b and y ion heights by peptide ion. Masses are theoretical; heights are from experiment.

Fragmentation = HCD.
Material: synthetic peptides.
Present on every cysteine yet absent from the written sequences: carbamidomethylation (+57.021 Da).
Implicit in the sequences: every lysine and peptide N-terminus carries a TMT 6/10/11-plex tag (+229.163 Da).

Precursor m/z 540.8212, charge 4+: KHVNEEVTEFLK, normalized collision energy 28
245.184   7 "y(2) 2+",
318.718   7 "y(3) 2+",
356.219   3 "b(5) 3+",
362.747   2 "b(2) 2+",
376.276   100 "y(1)",
399.233   24 "b(6) 3+",
412.281   3 "b(3) 2+",
432.255   10 "b(7) 3+",
433.763   2 "y(5) 2+",
465.938   17 "b(8) 3+",
469.303   3 "b(4) 2+",
489.360   63 "y(2)",
508.952   7 "b(9) 3+",
557.975   1 "b(10) 3+",
598.345   62 "b(6) 2+",
636.428   40 "y(3)",
647.880   55 "b(7) 2+",
698.403   25 "b(8) 2+",
762.925   87 "b(9) 2+",
765.471   10 "y(4)",
836.459   23 "b(10) 2+",
866.518   6 "y(5)"

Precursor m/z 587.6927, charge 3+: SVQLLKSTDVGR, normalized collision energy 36
175.119   15 "y(1)",
232.140   2 "y(2)",
317.202   6 "b(1)",
331.209   74 "y(3)",
416.271   5 "b(2)",
496.290   1 "y(7) 2+",
544.329   11 "b(3)",
552.832   2 "y(8) 2+",
564.381   11 "b(6) 2+",
607.897   2 "b(7) 2+",
609.374   2 "y(9) 2+",
634.315   5 "y(6)",
657.413   8 "b(4)",
658.421   5 "b(8) 2+",
673.404   5 "y(10) 2+",
715.935   100 "b(9) 2+",
722.938   4 "y(11) 2+",
765.469   6 "b(10) 2+",
770.497   5 "b(5)",
793.980   11 "b(11) 2+",
991.573   1 "y(7)",
1104.657   1 "y(8)"

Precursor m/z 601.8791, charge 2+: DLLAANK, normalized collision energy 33
345.197   100 "b(1)",
376.276   91 "y(1)",
458.281   81 "b(2)",
490.319   38 "y(2)",
561.356   64 "y(3)",
571.365   88 "b(3)",
632.393   99 "y(4)",
642.402   56 "b(4)",
713.440   35 "b(5)",
745.477   45 "y(5)",
858.561   47 "y(6)"

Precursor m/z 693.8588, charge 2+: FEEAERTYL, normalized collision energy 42
132.102   7 "y(1)",
295.165   22 "y(2)",
377.239   50 "b(1)",
441.222   5 "y(7) 2+",
496.256   31 "b(6) 2+",
506.281   64 "b(2)",
546.780   5 "b(7) 2+",
552.314   36 "y(4)",
628.311   5 "b(8) 2+",
635.324   100 "b(3)",
706.361   75 "b(4)",
752.394   33 "y(6)",
835.404   64 "b(5)",
881.436   22 "y(7)",
1010.479   18 "y(8)"

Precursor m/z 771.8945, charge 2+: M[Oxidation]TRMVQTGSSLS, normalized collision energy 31
219.134   13 "y(2)",
306.166   2 "y(3)",
377.206   4 "b(1)",
496.765   8 "b(6) 2+",
547.288   10 "b(7) 2+",
551.267   6 "y(6)",
575.799   9 "b(8) 2+",
619.315   26 "b(9) 2+",
662.831   100 "b(10) 2+",
679.326   3 "y(7)",
719.373   86 "b(11) 2+",
864.463   4 "b(5)",
992.522   8 "b(6)",
1065.536   10 "y(10)",
1166.583   5 "y(11)",
1237.623   5 "b(9)",
1324.655   11 "b(10)"